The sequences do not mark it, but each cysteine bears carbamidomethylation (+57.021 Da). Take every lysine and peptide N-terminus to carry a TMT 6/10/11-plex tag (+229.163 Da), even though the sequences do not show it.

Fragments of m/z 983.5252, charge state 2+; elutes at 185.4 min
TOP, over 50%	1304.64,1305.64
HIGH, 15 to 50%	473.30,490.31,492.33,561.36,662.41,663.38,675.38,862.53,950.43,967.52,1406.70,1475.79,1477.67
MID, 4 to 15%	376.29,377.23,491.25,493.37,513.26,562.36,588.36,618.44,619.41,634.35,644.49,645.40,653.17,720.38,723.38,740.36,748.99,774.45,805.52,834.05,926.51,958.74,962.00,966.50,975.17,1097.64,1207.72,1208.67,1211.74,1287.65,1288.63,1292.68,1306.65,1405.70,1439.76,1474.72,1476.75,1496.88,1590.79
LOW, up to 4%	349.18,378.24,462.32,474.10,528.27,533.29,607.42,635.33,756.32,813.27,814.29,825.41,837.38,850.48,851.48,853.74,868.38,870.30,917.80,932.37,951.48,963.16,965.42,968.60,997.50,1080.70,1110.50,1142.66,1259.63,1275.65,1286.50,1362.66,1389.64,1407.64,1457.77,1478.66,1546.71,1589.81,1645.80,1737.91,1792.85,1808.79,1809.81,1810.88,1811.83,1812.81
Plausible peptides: {"FLATPPNGNFADAVFR": "99%"}
Modifications: only the fixed ones
Molecular formula: C89[13C]4H137N22[15N]O24
Mass error: +2.4 ppm
Matched intensity: 37%
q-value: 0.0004
Protein: DnaJ homolog subfamily C member 13 (DNAJC13, O75165)
Position in protein: 361-376
Organism: Homo sapiens
Precursor neutral mass: 1965.036 Da
Annotation:
492.33,y4
607.42,y5
825.41,y7
1110.50,y10
1207.72,y11
1304.64,y12
1405.70,y13
1589.81,y15
377.23,b1
490.31,b2
561.36,b3
662.41,b4
1474.72,b12
1287.65,y12-NH3
473.30,b2-NH3
644.49,b4-H2O
1457.77,b12-NH3
349.18,a1
462.32,a2
533.29,a3
634.35,a4
378.24,b1 isotope
493.37,y4 isotope
562.36,b3 isotope
663.38,b4 isotope

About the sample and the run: The sample analysed here came from Homo sapiens. The sample: run type: fraction series; strain: Jurkat; material: cells; health: T-cell acute lymphoblastic leukemia cell line; time: 4 hours; tmt channels: vehicle (DMSO) x3, ALV1 1 µM, ALV2 1 µM; fraction: 3. Proteins were proteolysed with trypsin. Acquisition details: instrument Orbitrap Fusion Lumos, fragmentation CID. Low-resolution MS/MS; allow 0.5 m/z on fragment masses.